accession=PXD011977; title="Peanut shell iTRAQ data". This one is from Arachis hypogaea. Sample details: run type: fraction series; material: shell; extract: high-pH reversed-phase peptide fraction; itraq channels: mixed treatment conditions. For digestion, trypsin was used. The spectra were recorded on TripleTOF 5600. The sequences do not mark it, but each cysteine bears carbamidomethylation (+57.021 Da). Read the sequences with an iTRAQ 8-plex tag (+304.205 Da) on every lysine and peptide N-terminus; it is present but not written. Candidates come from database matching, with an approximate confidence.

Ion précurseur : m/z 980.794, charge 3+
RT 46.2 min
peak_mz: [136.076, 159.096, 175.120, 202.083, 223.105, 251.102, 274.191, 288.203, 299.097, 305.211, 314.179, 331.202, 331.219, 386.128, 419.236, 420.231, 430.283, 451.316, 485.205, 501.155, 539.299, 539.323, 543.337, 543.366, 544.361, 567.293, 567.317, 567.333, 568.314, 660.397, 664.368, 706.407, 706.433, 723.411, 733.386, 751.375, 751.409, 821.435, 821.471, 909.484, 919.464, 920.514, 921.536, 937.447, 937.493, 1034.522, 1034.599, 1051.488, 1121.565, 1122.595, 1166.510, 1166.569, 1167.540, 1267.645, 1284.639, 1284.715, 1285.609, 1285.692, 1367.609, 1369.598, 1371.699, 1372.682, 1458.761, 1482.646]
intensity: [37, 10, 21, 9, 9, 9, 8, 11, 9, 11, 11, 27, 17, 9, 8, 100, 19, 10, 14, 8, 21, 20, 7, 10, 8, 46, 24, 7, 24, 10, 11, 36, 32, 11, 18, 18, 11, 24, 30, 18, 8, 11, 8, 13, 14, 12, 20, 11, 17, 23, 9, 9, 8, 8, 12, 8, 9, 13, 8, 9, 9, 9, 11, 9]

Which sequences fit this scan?
#1 DFPSWNDSDNSSYSNVDYLVGVR (0.99)

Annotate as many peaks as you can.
{"imm Y": 136.076, "imm W": 159.096, "y1": 175.120, "y2": 274.191, "y3-17": 314.179, "y3": 331.202, "y4": 430.283, "a2": 539.323, "y5": 543.366, "b2": 567.317, "b3": 664.368, "y6": 706.433, "b4-18": 733.386, "b4": 751.409, "y7": 821.471, "a5": 909.484, "b5-18": 919.464, "y8": 920.514, "b5": 937.493, "b7": 1166.569, "y11-17": 1267.645, "y11": 1284.639, "y12": 1371.699, "y13": 1458.761, "b10": 1482.646}

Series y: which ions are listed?
y1, y2, y3, y4, y5, y6, y7, y8, y11, y12 and y13.

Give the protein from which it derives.
Acetyl-coenzyme A carboxylase carboxyl transferase subunit beta, chloroplastic (accD2, E6Y6S1), residues 48 to 70 (other genes whose proteins hold it: 3).

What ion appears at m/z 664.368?
The peak at m/z 664.368 is the ion b3, which here means the first 3 residues (DFP), charge 1+.

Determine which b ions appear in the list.
b2, b3, b4, b5, b7 and b10.